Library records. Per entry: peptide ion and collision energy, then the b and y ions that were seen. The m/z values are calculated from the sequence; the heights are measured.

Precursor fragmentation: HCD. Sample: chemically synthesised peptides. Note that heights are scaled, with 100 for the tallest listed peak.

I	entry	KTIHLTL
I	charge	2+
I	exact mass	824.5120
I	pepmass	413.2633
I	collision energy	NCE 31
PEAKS
132.102[30%] <y1> / 230.150[5%] <b2> / 233.150[82%] <y2> /
240.650[16%] <b4^2> / 297.192[9%] <b5^2> / 343.234[6%] <b3> /
346.234[1%] <y3> / 347.716[17%] <b6^2> / 480.293[100%] <b4> /
483.293[23%] <y4> / 593.377[23%] <b5> / 596.377[5%] <y5> /
694.425[7%] <b6> / 697.424[10%] <y6>
//

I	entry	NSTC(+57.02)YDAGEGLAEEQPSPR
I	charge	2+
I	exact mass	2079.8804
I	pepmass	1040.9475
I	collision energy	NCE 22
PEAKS
272.172[15%] <y2> / 456.257[100%] <y4> / 584.315[49%] <y5> /
713.358[29%] <y6> / 741.251[12%] <b6> / 812.288[14%] <b7> /
842.400[43%] <y7> / 889.886[26%] <y16^2> / 913.437[81%] <y8> /
940.410[13%] <y17^2> / 998.352[34%] <b9> / 1083.543[77%] <y10> /
1168.458[29%] <b11> / 1212.585[13%] <y11> / 1239.495[14%] <b12> /
1269.607[86%] <y12> / 1340.644[56%] <y13> / 1455.671[47%] <y14> /
1618.734[31%] <y15> / 1625.638[42%] <b15>
//

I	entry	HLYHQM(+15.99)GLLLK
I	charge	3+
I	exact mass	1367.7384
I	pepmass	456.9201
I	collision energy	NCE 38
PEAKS
147.113[56%] <y1> / 251.150[36%] <b2> / 260.197[18%] <y2> /
276.140[5%] <b4^2> / 340.169[37%] <b5^2> / 373.281[5%] <y3> /
413.687[39%] <b6^2> / 414.214[21%] <b3> / 442.198[100%] <b7^2> /
478.273[4%] <y8^2> / 498.740[7%] <b8^2> / 543.386[6%] <y5> /
551.273[21%] <b4> / 679.331[7%] <b5> / 690.422[1%] <y6> /
883.388[8%] <b7> / 996.472[3%] <b8>
//

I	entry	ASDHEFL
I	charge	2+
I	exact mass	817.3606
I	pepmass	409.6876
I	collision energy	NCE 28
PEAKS
132.102[61%] <y1> / 159.076[13%] <b2> / 270.606[1%] <b5^2> /
279.170[8%] <y2> / 344.140[3%] <b6^2> / 374.169[3%] <y6^2> /
408.213[1%] <y3> / 411.162[10%] <b4> / 540.205[65%] <b5> /
545.272[6%] <y4> / 660.299[30%] <y5> / 687.273[100%] <b6> /
747.331[48%] <y6>
//